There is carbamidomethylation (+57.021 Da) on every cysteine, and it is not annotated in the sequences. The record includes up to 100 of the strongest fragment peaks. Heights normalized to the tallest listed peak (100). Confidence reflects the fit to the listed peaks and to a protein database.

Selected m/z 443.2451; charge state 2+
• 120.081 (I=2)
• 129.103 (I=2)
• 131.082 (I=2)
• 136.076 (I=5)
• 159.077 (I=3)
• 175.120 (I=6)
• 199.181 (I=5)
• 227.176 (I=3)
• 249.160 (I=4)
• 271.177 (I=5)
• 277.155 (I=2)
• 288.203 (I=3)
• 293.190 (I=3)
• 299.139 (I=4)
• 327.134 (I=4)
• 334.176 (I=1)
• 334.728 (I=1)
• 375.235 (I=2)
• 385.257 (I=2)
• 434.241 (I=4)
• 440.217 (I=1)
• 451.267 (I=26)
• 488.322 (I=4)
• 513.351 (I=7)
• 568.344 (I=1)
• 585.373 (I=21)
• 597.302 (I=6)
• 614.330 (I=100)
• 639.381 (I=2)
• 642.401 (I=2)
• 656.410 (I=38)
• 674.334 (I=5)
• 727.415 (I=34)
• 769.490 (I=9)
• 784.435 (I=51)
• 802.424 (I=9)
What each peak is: 175.120 y(1), 288.203 y(2), 451.267 y(3), 614.330 y(4), 727.415 y(5), 784.435 y(6), 159.077 b(2), 271.177 y(2)-17, 597.302 y(4)-17, 131.082 a(2), 434.241 parent-18(2+), 249.160 int. LY-28, 277.155 int. LY, 299.139 int. YY-28, 327.134 int. YY, 334.176 int. GLY, 440.217 int. LYY, 136.076 imm(Y)
Interpretation: TGLYYLR
Est. probability: 99%
Close rivals: -
PTMs: none
Monoisotopic mass: 884.4756 Da
Intensity explained: 69%
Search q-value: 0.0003
Precursor neutral mass: 884.476 Da
Residues the ladder does not order: none
Likely co-fragmented peptide: IIAPLVTR, 2+, precursor 441.79. Ions: 227.176 b(2), 375.235 y(3), 488.322 y(4), 585.373 y(5), 656.410 y(6), 769.490 y(7)

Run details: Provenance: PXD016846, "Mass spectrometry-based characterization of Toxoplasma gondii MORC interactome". The study's record names Toxoplasma gondii RH and Toxoplasma gondii PRU. Recorded for this sample: genotype: HA-Flag-tagged MORC, ku80 knockout; material: parasite cell extract, affinity purified eluate gel band; treatment: anti-FLAG pull-down of MORC. Peptides were generated by digestion with trypsin.